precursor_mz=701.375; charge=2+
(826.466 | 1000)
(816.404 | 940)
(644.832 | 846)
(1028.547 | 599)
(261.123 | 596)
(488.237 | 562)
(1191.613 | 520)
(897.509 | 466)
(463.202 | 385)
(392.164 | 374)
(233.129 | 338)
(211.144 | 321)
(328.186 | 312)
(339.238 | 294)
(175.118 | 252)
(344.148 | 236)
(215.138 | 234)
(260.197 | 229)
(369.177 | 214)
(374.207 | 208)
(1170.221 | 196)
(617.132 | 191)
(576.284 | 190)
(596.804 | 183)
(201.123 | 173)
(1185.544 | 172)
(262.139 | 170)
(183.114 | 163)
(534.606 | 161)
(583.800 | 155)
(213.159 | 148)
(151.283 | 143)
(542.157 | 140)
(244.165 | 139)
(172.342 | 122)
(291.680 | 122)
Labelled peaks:
262.139 → y2
488.237 → y4
826.466 → y7
897.509 → y8
1028.547 → y9
1191.613 → y10
644.832 → y11²⁺
211.144 → b2
374.207 → b3
576.284 → b5
233.129 → int(PY-CO)
261.123 → int(PY)
339.238 → int(PLK)
392.164 → int(PYM)
463.202 → int(PYMA)
Suggested sequence: IPYMAPLKPEDK
Reliability: 0.99
Modifications: none | Monoisotopic mass: 1400.7374 Da | Cleavages seen: 7 of 11 | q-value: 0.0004 | Protein match: Valine--tRNA ligase (valS, O67411) | Protein positions: 873-884 | Taxon: Aquifex aeolicus

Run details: The sample was prepared from Aquifex aeolicus. Conditions of this sample: strain: VF5; material: cells; medium: SME mineral medium with thiosulfate under H2/CO2; time: late exponential phase; extract: total protein extract (5% SDS), S-Trap digestion. Proteins were proteolysed with trypsin. MS instrument: Q Exactive | fragmentation: HCD.